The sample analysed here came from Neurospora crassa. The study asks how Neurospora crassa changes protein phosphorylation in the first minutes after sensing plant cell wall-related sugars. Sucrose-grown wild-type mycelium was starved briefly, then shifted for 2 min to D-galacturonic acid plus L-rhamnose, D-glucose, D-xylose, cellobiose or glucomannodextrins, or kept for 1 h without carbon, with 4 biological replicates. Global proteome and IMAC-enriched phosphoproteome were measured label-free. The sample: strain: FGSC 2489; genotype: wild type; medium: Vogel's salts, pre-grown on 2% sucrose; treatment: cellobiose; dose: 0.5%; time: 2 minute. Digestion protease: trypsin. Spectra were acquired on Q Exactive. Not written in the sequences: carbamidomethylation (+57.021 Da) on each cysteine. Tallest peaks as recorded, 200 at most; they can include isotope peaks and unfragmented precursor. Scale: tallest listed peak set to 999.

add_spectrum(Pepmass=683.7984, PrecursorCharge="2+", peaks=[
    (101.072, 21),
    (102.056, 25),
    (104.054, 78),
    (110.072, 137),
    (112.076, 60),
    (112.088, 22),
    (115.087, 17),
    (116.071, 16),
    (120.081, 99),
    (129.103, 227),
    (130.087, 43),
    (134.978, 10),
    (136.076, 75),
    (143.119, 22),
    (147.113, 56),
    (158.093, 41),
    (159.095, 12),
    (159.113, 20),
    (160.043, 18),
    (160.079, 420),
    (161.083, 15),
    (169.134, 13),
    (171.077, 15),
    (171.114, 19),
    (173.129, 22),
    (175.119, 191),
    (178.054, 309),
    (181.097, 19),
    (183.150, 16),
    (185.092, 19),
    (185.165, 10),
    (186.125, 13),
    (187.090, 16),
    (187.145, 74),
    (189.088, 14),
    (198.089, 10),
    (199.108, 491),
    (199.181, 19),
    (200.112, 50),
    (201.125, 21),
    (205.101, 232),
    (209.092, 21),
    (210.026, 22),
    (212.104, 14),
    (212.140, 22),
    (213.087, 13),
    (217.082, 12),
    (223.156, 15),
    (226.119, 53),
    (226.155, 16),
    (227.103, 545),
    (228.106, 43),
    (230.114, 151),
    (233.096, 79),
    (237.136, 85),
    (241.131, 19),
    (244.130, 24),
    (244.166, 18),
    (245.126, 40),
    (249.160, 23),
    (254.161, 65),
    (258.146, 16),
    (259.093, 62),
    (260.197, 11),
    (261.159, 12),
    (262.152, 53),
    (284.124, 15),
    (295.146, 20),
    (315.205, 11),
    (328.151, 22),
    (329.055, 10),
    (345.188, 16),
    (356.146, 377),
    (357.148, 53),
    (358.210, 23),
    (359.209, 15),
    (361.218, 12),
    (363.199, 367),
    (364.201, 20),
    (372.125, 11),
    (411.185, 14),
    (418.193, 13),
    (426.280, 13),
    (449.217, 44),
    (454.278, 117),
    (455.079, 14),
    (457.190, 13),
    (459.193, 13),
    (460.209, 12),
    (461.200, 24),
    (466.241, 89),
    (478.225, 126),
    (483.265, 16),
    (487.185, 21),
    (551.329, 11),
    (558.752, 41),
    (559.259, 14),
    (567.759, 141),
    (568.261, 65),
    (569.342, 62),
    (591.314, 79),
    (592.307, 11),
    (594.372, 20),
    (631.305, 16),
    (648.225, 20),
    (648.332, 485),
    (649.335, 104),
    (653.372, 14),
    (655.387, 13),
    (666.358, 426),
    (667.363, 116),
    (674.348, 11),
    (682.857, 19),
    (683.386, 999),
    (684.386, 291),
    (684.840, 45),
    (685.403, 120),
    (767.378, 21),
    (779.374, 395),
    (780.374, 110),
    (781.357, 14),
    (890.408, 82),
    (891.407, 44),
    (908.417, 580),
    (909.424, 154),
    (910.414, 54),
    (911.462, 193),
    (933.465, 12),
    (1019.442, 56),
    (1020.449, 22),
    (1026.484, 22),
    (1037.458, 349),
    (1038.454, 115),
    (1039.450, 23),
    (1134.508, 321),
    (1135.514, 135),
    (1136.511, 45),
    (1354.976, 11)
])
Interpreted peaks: 175.12 y1+ | 262.15 y2+ | 363.20 y3+ | 478.23 y4+ | 591.31 y5+ | 648.33 y6+ | 779.37 y7+ | 908.42 y8+ | 1037.46 y9+ | 1134.51 y10+ | 567.76 y10++ | 233.10 b2+ | 459.19 b4+ | 158.09 y1-NH3+ | 245.13 y2-NH3+ | 345.19 y3-H2O+ | 461.20 y4-NH3+ | 631.31 y6-NH3+ | 890.41 y8-H2O+ | 1019.44 y9-H2O+ | 558.75 y10-H2O++ | 205.10 a2+ | 143.12 internal GI-CO | 171.08 internal TS-H2O | 171.11 internal GI | 181.10 internal TP-H2O | 189.09 internal TS | 199.11 internal TP | 209.09 internal PE-H2O | 217.08 internal DT | 227.10 internal PE | 259.09 internal EE | 328.15 internal TPE | 356.15 internal PEE | 457.19 internal TPEE | 487.19 internal PEEM | 102.06 imm E | 104.05 imm M | 112.09 imm R-NH3 | 159.10 y1-NH3+ isotope | 200.11 internal TP isotope | 228.11 internal PE isotope | 357.15 internal PEE isotope | 364.20 y3+ isotope | 559.26 y10-H2O++ isotope | 568.26 y10++ isotope | 649.34 y6+ isotope | 780.37 y7+ isotope | 891.41 y8-H2O+ isotope | 909.42 y8+ isotope | 1020.45 y9-H2O+ isotope | 1038.45 y9+ isotope | 1039.45 y9+ 2nd isotope | 1135.51 y10+ isotope | 1136.51 y10+ 2nd isotope
Peptide candidates:
1) MTPEEMGIDTSR: probable
PTMs: none
Elemental formula: C54H91N15O22S2
Precursor mass error: -6.0 ppm
Matched intensity: 55%
Backbone bonds with an ion: 10 of 11
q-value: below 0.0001
Protein: Cyclin-dependent kinases regulatory subunit (NCU02079, Q7SEY5)
Location: 1-12
Measured neutral mass: 1365.582 Da
Residues whose order the peaks leave open: M1-T2